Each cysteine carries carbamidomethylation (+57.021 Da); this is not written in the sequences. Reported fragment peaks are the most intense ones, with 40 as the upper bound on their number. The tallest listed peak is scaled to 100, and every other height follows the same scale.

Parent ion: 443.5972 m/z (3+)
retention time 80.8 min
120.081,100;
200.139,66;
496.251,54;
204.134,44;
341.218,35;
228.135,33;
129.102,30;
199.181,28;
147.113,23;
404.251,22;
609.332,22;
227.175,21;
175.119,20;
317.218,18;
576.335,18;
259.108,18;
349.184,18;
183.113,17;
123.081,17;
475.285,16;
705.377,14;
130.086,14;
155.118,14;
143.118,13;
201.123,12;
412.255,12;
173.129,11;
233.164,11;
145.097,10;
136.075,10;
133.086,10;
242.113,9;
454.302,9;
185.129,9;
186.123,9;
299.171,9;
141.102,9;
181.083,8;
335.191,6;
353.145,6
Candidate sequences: {"NILIAVETASLGK": "50%", "NILIAVETASIGK": "50%"}
The I/L forms fit the peaks equally well.
Measured neutral mass: 1327.770 Da
Peak annotations (top candidate):
120.081,100 none;
200.139,66 a2;
496.251,54 none;
204.134,44 y2;
341.218,35 b3;
228.135,33 b2;
129.102,30 y1-H2O;
199.181,28 none;
147.113,23 y1;
404.251,22 y4;
609.332,22 none;
227.175,21 none;
175.119,20 none;
317.218,18 y3;
576.335,18 y6;
259.108,18 none;
349.184,18 none;
183.113,17 none;
123.081,17 none;
475.285,16 y5;
705.377,14 y7;
130.086,14 y1-NH3;
155.118,14 none;
143.118,13 none;
201.123,12 none;
412.255,12 none;
173.129,11 none;
233.164,11 none;
145.097,10 none;
136.075,10 none;
133.086,10 none;
242.113,9 none;
454.302,9 b4;
185.129,9 none;
186.123,9 y2-H2O;
299.171,9 none;
141.102,9 none;
181.083,8 none;
335.191,6 none;
353.145,6 none

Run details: Sample species: Mus musculus. The sample: material: prostate; treatment: untreated; time: 8 weeks. The protease here was trypsin. Instrument = Q Exactive; fragmentation = HCD.